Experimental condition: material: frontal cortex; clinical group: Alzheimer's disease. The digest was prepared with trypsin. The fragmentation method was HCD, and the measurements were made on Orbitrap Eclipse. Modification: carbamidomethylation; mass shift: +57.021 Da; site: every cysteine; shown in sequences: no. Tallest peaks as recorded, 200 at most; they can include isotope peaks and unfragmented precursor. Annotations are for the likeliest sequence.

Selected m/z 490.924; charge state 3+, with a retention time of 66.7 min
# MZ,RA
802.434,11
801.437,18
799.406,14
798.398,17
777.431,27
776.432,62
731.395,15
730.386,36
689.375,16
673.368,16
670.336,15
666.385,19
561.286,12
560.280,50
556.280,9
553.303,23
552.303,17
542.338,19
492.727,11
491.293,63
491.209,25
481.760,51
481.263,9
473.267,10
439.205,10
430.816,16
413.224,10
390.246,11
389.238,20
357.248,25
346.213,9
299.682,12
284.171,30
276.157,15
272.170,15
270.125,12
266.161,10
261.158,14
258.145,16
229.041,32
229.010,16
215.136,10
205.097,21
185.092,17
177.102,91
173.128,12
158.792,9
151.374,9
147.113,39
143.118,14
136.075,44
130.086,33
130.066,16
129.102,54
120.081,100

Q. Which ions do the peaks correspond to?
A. {"147.113": "y1", "284.171": "y2", "560.280": "y4", "673.368": "y5", "730.386": "y6", "801.437": "y7", "670.336": "b6", "798.398": "b8", "129.102": "y1-H2O", "130.086": "y1-NH3", "266.161": "y2-H2O", "270.125": "b5-H2O++", "185.092": "a2", "120.081": "Imm-F", "561.286": "y4 isotope", "731.395": "y6 isotope", "799.406": "b8 isotope", "802.434": "y7 isotope"}

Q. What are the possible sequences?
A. DPSKELAGLFEHK
Assignment confidence: 99%
Alternatives: -

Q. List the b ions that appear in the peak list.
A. b6 and b8.